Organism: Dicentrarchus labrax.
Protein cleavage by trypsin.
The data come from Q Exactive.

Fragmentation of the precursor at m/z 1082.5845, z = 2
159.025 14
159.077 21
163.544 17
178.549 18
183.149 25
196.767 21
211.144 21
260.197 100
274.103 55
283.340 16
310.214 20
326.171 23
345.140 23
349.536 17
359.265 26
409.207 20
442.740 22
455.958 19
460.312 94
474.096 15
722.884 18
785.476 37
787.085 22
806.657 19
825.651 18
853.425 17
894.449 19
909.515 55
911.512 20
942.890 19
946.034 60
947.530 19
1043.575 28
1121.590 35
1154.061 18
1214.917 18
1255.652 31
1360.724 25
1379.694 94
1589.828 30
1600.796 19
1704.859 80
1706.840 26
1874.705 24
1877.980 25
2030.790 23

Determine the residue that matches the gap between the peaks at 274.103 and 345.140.
The two peaks differ by 71.037; this matches alanine (A), residue mass 71.037.

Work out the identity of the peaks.
* 260.20 = y2 +LK
* 359.27 = y3 +V
* 460.31 = y4 +T
* 785.48 = y7 +PLD
* 1043.58 = y10 +SGN
* 1255.65 = y12 +PD
* 946.03 = y18²⁺
* 159.08 = b2 +SA
* 274.10 = b3 +D
* 345.14 = b4 +A
* 909.52 = b9
* 1121.59 = b11 +PD
* 1379.69 = b14 +SGN
* 1589.83 = b16 +PL
* 1704.86 = b17 +D
* 894.45 = b18-H2O²⁺
* 183.15 = internal PL-CO
* 211.14 = internal PL
* 310.21 = internal PLV
* 326.17 = internal PLD

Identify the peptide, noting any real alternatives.
#1 SADAPLVVRPDSGNPLDTVLK [secure, 99%]

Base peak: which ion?
Peak at m/z 260.197, assigned y2: the last 2 residues (LK), charge 1+.

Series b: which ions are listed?
b2, b3, b4, b9, b11, b14, b16 and b17.

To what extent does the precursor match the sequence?
Error +0.4 ppm vs. calculated m/z 1082.5840.

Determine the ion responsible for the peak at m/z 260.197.
m/z 260.197 = y2; the last 2 residues (LK), charge 1+.